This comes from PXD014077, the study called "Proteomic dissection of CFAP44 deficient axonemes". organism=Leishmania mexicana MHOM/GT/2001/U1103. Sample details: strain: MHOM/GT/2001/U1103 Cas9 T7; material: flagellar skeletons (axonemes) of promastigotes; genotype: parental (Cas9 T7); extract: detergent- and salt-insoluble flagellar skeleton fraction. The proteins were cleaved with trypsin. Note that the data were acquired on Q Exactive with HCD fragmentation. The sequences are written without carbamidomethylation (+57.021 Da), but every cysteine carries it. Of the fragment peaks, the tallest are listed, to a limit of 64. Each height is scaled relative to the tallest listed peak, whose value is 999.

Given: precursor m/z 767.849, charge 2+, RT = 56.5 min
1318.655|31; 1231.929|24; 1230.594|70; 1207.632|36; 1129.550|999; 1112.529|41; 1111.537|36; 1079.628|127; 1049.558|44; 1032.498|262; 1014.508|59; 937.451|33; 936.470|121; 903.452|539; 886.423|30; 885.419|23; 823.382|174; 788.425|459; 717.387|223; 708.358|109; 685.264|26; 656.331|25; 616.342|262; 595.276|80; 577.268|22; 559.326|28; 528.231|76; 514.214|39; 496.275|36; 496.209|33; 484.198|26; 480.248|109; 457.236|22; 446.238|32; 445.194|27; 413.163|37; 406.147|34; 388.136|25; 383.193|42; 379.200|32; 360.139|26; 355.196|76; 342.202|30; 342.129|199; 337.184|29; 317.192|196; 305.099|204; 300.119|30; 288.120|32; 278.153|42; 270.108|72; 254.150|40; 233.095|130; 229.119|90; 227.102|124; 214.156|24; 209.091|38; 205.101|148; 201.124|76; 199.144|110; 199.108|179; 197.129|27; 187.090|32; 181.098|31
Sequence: (ac)-MMTPEDATGLEAAR - 99%
Elemental formula: C62H103N17O24S2
Calculated mass: 1533.6803 Da
Matched intensity: 69%
Bond coverage: 10 of 13
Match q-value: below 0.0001
Annotated peaks: 181.098 -> internal TP-H2O | 199.108 -> internal TP | 205.101 -> internal MT-CO | 209.091 -> internal PE-H2O | 227.102 -> internal PE | 233.095 -> internal MT | 270.108 -> internal DAT-H2O | 288.120 -> internal DAT | 305.099 -> b2 | 317.192 -> y3 | 342.129 -> internal PED | 388.136 -> b3-H2O | 406.147 -> b3 | 446.238 -> y4 | 514.214 -> internal PEDAT | 559.326 -> y5 | 616.342 -> y6 | 717.387 -> y7 | 788.425 -> y8 | 886.423 -> y9-NH3 | 903.452 -> y9 | 1032.498 -> y10 | 1111.537 -> y11-H2O | 1112.529 -> y11-NH3 | 1129.550 -> y11 | 1230.594 -> y12